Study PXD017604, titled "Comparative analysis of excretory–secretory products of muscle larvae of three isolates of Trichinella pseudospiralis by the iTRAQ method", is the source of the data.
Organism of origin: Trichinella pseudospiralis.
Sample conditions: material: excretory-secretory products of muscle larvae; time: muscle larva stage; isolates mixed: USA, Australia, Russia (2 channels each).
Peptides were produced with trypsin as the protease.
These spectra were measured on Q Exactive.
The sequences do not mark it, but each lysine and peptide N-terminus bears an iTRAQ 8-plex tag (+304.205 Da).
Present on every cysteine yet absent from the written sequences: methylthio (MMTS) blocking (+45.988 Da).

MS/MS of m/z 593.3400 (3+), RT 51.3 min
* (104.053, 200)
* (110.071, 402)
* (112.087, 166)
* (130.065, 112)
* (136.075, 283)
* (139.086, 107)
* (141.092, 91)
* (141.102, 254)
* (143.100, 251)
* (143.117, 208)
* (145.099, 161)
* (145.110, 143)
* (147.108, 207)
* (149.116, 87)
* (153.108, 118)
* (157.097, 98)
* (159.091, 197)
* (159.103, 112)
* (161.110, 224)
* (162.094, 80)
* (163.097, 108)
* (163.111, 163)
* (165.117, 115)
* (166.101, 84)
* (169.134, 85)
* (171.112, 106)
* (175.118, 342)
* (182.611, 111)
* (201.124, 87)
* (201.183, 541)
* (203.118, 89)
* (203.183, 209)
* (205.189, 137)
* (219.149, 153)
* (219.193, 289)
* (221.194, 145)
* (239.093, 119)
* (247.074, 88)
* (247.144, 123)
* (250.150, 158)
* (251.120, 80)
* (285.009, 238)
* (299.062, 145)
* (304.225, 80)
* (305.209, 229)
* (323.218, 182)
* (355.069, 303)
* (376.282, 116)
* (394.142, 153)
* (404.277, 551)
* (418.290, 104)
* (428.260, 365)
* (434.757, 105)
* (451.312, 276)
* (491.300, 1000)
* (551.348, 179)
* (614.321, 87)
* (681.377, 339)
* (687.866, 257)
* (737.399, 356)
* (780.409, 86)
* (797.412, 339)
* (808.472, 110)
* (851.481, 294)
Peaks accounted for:
175.118: y1
428.260: y4
434.757: y9^2
491.300: y10^2
687.866: y13^2
404.277: b1
551.348: b2
797.412: b4
681.377: y7-17
851.481: y9-17
376.282: a1
394.142: int FMD
104.053: immonium M
112.087: immonium R-17
305.209: whole tag
Best hit: VFMDIGIGGRPVGR
Confidence: probable
Monoisotopic mass: 1776.9976 Da | Mass error: +0.3 ppm | Cleavages seen: 6 of 13 | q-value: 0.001 | Order not shown by the fragments: M3-D4, G6-R10, P11-G13